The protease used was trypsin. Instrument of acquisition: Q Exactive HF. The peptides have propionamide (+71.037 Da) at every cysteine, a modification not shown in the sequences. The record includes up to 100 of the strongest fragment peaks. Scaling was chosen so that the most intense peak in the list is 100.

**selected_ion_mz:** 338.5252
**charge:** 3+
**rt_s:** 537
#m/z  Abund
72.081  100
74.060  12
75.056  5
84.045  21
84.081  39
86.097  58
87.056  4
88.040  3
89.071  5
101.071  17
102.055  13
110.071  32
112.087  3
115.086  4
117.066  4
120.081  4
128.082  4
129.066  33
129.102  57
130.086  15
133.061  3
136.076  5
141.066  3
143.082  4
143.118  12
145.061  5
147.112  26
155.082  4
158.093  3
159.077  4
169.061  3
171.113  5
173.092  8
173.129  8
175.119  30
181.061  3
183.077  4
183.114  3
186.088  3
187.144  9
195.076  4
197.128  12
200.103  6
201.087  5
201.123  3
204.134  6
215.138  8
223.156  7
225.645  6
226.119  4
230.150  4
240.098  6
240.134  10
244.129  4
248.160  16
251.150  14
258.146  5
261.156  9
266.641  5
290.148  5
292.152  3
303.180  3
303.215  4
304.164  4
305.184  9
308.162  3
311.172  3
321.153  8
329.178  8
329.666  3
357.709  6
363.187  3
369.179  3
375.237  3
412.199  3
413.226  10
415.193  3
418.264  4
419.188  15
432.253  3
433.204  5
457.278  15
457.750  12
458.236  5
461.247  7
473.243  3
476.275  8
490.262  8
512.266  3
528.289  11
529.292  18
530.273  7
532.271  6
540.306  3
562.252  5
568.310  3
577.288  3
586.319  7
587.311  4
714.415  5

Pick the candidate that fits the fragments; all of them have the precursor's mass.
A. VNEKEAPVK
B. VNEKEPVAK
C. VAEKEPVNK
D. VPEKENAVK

Answer: C

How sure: very strong, 99%
Interpreted peaks:
147.11 y1
74.06 y1^2
261.16 y2
457.28 y4
586.32 y5
714.42 y6
357.71 y6^2
457.75 y8^2
171.11 b2
129.10 y1-18
130.09 y1-17
244.13 y2-17
568.31 y5-18
413.23 y7-18^2
143.12 a2
311.17 int. PVN
72.08 imm V
84.05 imm E-18
84.08 imm K-17
87.06 imm N
102.06 imm E